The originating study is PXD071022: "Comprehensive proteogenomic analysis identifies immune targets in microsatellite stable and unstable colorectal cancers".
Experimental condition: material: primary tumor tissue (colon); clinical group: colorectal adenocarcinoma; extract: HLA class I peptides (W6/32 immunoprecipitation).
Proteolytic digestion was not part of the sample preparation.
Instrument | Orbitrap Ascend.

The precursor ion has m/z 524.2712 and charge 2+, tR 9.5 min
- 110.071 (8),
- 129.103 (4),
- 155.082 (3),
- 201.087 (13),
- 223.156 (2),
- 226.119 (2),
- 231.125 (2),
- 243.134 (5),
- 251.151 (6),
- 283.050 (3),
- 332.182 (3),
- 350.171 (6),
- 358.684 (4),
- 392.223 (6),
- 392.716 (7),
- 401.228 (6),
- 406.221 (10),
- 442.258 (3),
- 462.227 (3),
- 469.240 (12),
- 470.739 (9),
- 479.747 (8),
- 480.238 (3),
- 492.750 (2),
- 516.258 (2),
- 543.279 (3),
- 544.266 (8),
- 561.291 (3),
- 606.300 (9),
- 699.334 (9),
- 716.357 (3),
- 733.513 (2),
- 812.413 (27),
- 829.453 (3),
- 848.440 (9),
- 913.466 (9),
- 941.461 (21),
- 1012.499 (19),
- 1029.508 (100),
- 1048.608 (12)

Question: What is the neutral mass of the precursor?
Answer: First m/z − 1.00728, then × 2: 1046.528 Da.

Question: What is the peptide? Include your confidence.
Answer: QANKHHIEA, near certain

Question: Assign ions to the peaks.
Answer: 812.413 -> b(7)-NH3, 941.461 -> b(8)-NH3, 201.087 -> y(2)-H2O, 469.240 -> y(4), 406.221 -> b(7)-H2O^2, 606.300 -> y(5), 848.440 -> y(7), 699.334 -> b(6)-NH3, 470.739 -> b(8)-H2O^2, 479.747 -> b(8)^2, 110.071 -> Imm-H, 350.171 -> b(6)-NH3^2, 251.151 -> internal HI, 243.134 -> internal IE, 358.684 -> b(6)^2, 716.357 -> b(6), 561.291 -> b(5)-H2O, 332.182 -> y(3), 223.156 -> internal HI-CO, 226.119 -> y(4)-H2O^2